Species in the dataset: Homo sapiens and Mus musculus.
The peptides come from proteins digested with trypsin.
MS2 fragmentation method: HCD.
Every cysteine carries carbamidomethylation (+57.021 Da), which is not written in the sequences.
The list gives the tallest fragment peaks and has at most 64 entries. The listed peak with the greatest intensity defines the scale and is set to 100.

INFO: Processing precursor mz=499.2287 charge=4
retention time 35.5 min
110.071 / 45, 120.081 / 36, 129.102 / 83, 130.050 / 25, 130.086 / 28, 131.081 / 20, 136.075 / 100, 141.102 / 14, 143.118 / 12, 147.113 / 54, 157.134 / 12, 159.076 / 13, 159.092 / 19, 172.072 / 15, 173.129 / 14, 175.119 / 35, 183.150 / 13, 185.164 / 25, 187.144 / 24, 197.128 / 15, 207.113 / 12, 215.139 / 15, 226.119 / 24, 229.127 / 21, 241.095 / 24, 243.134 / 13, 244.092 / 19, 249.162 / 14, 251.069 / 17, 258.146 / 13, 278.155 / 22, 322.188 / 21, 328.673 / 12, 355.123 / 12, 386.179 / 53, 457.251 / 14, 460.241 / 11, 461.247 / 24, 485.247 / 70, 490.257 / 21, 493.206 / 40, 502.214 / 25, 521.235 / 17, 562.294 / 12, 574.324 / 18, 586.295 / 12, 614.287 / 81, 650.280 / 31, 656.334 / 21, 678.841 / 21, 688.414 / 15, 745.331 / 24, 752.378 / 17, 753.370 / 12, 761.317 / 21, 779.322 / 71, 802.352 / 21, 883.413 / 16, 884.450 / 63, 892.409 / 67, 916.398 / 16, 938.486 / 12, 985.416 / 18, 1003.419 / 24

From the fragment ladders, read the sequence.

Neutral mass 1992.886 Da (precursor m/z 499.2287, 4+).

Here is the y series, read from the C-terminus and starting from water plus a proton (19.018):
y1 147.113: +128.095 = K
y2 278.155: +131.042 = M
y4 521.235: +243.080 = possibly D + Q, or E + N
y5 650.280: +129.045 = E
y6 779.322: +129.042 = E
y7 892.409: +113.087 = L/I
How far from the last y ion to MH+? 1101.48 = a stretch of undetermined residues

Series: b; read from: N-terminus; start: a proton (1.007):
b? 386.179: +385.172 = a stretch of undetermined residues
b? 485.247: +99.068 = V
b? 614.287: +129.040 = E
b? 745.331: +131.044 = M
b? 802.352: +57.021 = G
b? 916.398: +114.046 = N
b? 1003.419: +87.021 = S

From b 1003.419, y 892.409 and the neutral mass: 99.07 = V

Reading, N- to C-terminus: [385.172 Da]VEMGNSVLEE[243.080 Da]MK (unresolved stretches are given as masses). Mass does not tell L from I, so L stands for either.

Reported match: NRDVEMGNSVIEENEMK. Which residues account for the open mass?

- NRD: calculated 385.171, observed 385.172
- NE: calculated 243.086, observed 243.080
Its calculated mass is 1992.888 Da, and the precursor gives 1992.886.

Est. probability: 99%
Ion assignments: 129.102 (y1-H2O), 130.086 (y1-NH3), 147.113 (y1), 278.155 (y2), 386.179 (b3), 457.251 (a4), 485.247 (b4), 493.206 (b9-H2O++), 502.214 (b9++), 521.235 (y4), 586.295 (a5), 614.287 (b5), 650.280 (y5), 745.331 (b6), 761.317 (y6-H2O), 779.322 (y6), 802.352 (b7), 892.409 (y7), 916.398 (b8), 985.416 (b9-H2O), 1003.419 (b9)